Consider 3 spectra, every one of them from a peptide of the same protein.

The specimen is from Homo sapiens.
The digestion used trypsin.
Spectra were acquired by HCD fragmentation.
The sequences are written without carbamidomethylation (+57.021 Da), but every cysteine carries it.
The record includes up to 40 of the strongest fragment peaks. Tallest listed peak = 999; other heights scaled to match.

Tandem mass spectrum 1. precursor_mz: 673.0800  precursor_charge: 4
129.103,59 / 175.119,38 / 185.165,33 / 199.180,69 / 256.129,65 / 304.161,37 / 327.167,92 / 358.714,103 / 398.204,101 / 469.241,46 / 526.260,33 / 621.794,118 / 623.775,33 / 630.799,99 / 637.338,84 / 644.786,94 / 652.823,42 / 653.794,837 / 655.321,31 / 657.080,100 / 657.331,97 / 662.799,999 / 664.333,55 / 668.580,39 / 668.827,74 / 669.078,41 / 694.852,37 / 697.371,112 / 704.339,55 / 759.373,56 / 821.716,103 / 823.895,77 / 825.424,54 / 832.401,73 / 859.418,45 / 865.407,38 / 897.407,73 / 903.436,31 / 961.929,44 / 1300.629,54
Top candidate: LIRQQQEM(ox)EEDQRWLEKEER
Confidence: 0.99
Competing matches: none in contention
Peak labels: y1 = 175.12 | y2 = 304.16 | y9++ = 637.34 | y10++ = 694.85 | y11++ = 759.37 | y12++ = 823.90 | y13++ = 897.41 | y14++ = 961.93 | y18+++ = 821.72 | y19+++ = 859.42 | y13-CH4SO++ = 865.41 | a2 = 199.18 | precursor-CH4SO++++ = 657.08 | precursor-H2O++++ = 668.58 | precursor-NH3++++ = 668.83 | precursor-CH4SO++++ M+1 = 657.33 | precursor-NH3++++ M+1 = 669.08

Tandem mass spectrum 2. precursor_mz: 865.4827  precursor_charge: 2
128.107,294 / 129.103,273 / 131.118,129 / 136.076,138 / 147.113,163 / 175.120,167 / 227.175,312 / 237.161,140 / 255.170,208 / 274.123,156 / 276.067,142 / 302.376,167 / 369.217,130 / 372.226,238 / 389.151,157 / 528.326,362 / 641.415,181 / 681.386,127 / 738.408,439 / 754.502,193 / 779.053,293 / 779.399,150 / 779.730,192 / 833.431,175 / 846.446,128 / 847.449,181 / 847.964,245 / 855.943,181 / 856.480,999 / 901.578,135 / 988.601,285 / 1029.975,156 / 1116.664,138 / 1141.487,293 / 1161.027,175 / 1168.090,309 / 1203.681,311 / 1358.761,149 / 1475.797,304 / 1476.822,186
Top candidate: (ac)-LVNGTSQSFIIRPQK
Confidence: 0.99
Competing matches: none in contention
Peak labels: y1 = 147.11 | y3 = 372.23 | y4 = 528.33 | y5 = 641.42 | y6 = 754.50 | y7 = 901.58 | y8 = 988.60 | y9 = 1116.66 | y10 = 1203.68 | y12++ = 681.39 | y13 = 1475.80 | y13++ = 738.41 | b2 = 255.17 | b3 = 369.22 | b12 = 1358.76 | y1-H2O = 129.10 | b2-H2O = 237.16 | a1 = 128.11 | a2 = 227.18 | precursor-H2O++ = 856.48

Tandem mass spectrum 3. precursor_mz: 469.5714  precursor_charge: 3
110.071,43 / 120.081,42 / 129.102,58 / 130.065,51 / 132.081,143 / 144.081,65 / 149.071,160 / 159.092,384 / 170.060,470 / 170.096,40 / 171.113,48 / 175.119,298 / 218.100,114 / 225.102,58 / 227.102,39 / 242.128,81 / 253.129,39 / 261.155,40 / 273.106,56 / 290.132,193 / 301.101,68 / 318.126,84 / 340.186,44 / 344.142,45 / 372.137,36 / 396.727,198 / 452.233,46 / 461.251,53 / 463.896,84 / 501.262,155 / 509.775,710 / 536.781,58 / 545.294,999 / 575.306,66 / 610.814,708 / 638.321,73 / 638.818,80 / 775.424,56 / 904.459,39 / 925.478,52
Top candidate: WMAPESINFRR
Confidence: 0.99
Competing matches: none in contention
Peak labels: y1 = 175.12 | y6++ = 396.73 | y7++ = 461.25 | y8++ = 509.78 | y8+++ = 340.19 | y9++ = 545.29 | y10++ = 610.81 | b2 = 318.13 | y4-NH3 = 575.31 | y6-NH3 = 775.42 | y7-NH3 = 904.46 | y8-NH3++ = 501.26 | y9-NH3++ = 536.78 | a2 = 290.13 | precursor-NH3+++ = 463.90 | PE internal = 227.10 | F immonium = 120.08 | W immonium = 159.09

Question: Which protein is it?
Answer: Focal adhesion kinase 1 (PTK2, Q05397).

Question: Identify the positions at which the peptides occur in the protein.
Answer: LVNGTSQSFIIRPQK (350-364), WMAPESINFRR (588-598), LIRQQQEMEEDQRWLEKEER (812-831).

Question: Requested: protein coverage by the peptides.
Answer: They account for 46 of the protein's 1052 residues (4%).